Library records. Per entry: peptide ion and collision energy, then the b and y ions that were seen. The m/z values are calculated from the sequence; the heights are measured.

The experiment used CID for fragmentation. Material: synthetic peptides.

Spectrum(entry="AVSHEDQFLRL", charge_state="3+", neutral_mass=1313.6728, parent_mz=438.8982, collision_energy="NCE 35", moz=np.array([171.113,201.147,274.681,288.203,320.140,338.711,384.170,395.204,396.224,401.287,457.704,460.745,514.246,524.246,529.275,548.355,572.791,592.296,622.325,639.273,676.414,767.332]), ab=np.array([11.0,2.0,8.0,8.0,4.0,2.0,21.0,5.0,5.0,40.0,12.0,1.0,3.0,1.0,12.0,35.0,100.0,5.0,7.0,4.0,3.0,8.0]), label=["b2","y3 2+","y4 2+","y2","b6 2+","y5 2+","b7 2+","b4","y6 2+","y3","b8 2+","y7 2+","b9 2+","b5","y8 2+","y4","y9 2+","b10 2+","y10 2+","b6","y5","b7"])

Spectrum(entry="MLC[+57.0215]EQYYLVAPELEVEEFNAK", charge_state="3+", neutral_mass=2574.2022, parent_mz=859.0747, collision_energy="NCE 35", moz=np.array([332.193,369.177,405.162,479.261,483.232,534.205,539.774,608.304,652.822,662.264,688.341,737.346,737.875,794.417,825.327,836.415,875.949,957.480,965.457,988.390,1021.509,1078.542,1101.474,1166.046,1200.543,1207.584,1222.588,1271.580,1304.637,1375.674,1474.742]), ab=np.array([8.5,2.1,2.1,12.8,4.3,2.1,4.3,23.4,100.0,6.4,36.2,29.8,14.9,14.9,17.0,34.0,4.3,10.6,21.3,25.5,6.4,6.4,36.2,10.6,68.1,2.1,6.4,53.2,53.2,10.6,4.3]), label=["y3","y6 2+","b3","y4","y8 2+","b4","y9 2+","y5","y11 2+","b5","y12 2+","y6","y13 2+","y14 2+","b6","y7","y15 2+","y16 2+","y8","b7","y17 2+","y9","b8","y19 2+","b9","y10","y20 2+","b10","y11","y12","y13"])

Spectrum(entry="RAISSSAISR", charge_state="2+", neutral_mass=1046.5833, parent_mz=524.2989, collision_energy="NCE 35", moz=np.array([175.119,228.146,262.151,341.230,375.235,410.730,428.262,437.243,446.272,515.294,533.304,602.326,620.336,673.363,707.368,786.447,820.452,873.479,891.489]), ab=np.array([32.2,7.1,7.1,85.7,7.1,3.6,10.7,10.7,10.7,100.0,14.3,14.3,14.3,82.1,42.8,96.4,60.7,60.7,96.4]), label=["y1","b2","y2","b3","y3","y8 2+","b4","b9 2+","y4","b5","y5","b6","y6","b7","y7","b8","y8","b9","y9"])